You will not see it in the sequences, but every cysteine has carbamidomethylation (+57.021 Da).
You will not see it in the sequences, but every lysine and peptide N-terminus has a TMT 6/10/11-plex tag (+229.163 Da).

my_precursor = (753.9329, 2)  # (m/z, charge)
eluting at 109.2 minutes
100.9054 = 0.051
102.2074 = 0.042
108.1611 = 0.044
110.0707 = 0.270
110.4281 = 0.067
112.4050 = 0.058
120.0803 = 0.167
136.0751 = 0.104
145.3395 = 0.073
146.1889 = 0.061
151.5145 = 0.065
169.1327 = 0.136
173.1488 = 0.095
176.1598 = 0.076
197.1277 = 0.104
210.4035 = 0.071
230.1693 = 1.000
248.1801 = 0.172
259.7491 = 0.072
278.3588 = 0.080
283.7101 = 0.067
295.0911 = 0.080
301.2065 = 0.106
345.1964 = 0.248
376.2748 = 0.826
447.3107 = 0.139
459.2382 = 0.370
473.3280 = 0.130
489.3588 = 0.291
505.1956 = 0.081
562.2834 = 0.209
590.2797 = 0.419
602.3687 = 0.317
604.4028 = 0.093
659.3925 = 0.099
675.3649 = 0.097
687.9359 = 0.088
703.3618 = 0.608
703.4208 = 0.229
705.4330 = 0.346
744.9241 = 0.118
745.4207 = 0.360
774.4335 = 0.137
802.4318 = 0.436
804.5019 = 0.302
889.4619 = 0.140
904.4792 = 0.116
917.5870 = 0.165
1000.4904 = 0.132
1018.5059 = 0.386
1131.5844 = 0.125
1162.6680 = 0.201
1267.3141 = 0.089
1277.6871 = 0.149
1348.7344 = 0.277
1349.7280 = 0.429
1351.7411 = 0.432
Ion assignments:
230.1693 → whole tag
376.2748 → y(1)
703.3618 → b(4)
802.4318 → b(5)
590.2797 → b(3)
1018.5059 → b(7)
459.2382 → b(2)
745.4207 → precursor-17^2+
705.4330 → y(4)
804.5019 → y(5)
489.3588 → y(2)
345.1964 → b(1)
562.2834 → a(3)
1162.6680 → y(8)
917.5870 → y(6)
889.4619 → b(6)
774.4335 → a(5)
1000.4904 → b(7)-18
1131.5844 → b(8)
744.9241 → precursor-18^2+
675.3649 → a(4)
Call: DNMLVSELK (near certain)
Modifications: only the fixed ones; Elemental formula: C60[13C]8H117N13[15N]2O20S; Calculated mass: 1505.8529 Da; Precursor error: -1.1 ppm; Matched intensity: 59%; Backbone bonds with an ion: 8 of 8; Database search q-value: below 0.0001; Protein match: Ubiquitin-like protein ISG15 (ISG15, B3IX46); Neutral mass: 1505.851 Da; Residues whose order the peaks leave open: none

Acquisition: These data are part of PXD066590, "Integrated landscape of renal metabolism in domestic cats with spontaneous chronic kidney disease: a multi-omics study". Sample origin: Felis catus. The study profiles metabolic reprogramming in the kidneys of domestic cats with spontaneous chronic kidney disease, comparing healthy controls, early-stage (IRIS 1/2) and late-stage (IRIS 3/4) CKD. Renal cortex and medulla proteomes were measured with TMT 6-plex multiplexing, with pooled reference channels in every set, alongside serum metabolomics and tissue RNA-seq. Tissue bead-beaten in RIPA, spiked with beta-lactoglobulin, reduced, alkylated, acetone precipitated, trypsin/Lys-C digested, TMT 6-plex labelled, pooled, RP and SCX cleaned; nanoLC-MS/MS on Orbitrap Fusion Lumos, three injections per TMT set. The sample: material: kidney cortex. The enzyme used for digestion was trypsin. Analysis was carried out on Orbitrap Fusion Lumos.